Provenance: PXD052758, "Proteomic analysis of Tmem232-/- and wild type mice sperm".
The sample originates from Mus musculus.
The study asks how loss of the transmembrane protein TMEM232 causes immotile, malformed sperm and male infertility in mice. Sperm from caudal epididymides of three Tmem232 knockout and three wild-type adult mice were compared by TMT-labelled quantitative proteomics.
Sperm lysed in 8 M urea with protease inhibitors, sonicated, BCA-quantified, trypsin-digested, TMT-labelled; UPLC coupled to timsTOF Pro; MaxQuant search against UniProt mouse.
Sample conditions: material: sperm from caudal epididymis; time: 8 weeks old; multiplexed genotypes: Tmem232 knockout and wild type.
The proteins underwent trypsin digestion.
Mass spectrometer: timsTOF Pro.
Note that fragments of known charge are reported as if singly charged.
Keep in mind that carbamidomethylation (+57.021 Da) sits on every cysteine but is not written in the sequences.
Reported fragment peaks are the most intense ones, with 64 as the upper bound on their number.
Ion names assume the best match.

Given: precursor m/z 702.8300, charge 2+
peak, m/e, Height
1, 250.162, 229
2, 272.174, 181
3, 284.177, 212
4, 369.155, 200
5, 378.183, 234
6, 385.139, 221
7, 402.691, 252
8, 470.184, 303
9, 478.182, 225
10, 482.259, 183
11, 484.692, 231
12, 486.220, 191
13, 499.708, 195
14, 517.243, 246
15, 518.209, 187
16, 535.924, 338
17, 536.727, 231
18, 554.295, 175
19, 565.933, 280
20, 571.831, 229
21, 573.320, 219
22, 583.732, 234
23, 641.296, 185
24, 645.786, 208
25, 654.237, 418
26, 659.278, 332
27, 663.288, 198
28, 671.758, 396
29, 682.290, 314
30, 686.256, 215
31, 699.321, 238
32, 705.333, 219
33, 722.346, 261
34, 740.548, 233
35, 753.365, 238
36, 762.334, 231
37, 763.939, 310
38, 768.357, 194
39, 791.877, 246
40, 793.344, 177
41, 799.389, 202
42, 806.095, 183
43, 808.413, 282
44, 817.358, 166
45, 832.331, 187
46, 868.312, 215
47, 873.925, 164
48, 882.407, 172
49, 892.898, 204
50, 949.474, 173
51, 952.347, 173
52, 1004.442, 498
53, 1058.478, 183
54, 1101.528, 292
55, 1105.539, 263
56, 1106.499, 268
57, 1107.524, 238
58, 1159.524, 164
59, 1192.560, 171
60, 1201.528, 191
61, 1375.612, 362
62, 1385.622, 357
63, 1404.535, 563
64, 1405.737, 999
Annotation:
m/z 762.334: y6
m/z 1004.442: y8
m/z 1201.528: b9
m/z 272.174: a2
Best hit: WLTNQEENWGK
P(correct): 0.90
Lower-ranked matches: -
Modified residues: none; Mass error: -1.1 ppm; Intensity explained: 7%; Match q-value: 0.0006; From protein: Nesprin-2 (Syne2, Q6ZWQ0); Species: Mus musculus; Neutral mass: 1403.645 Da